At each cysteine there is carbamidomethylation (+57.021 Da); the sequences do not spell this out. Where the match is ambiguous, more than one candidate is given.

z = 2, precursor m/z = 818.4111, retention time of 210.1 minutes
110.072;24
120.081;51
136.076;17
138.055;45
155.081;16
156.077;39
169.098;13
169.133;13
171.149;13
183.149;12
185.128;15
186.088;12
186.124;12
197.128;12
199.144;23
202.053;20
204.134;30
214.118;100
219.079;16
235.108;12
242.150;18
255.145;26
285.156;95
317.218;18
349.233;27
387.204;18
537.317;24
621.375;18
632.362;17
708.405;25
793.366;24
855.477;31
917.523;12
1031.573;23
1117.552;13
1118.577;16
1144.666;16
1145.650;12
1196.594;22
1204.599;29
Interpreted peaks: H immonium (110.072), F immonium (120.081), int GP (155.081), y1 (156.077), int VV-28 (171.149), int NA (186.088), a2 (186.124), int VV (199.144), b2 (214.118), int FS (235.108), y2 (255.145), b3 (285.156), y6 (621.375), y7 (708.405), y8 (855.477), y11 (1204.599)
Candidate: VNAFSN[Deamidated]FFSGPIVVH
Reliability: confident, 99%
Matched intensity: 54%
Bond coverage: 8 of 14
Measured neutral mass: 1634.808 Da

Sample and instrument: The sample is from Homo sapiens. Experimental condition: material: formalin-fixed paraffin-embedded tumor tissue; clinical group: diffuse large B-cell lymphoma; mixed: patient tumor and super-SILAC cell line standard; extract: tryptic peptides, strong anion exchange fractionation. Note that fragmentation was by HCD.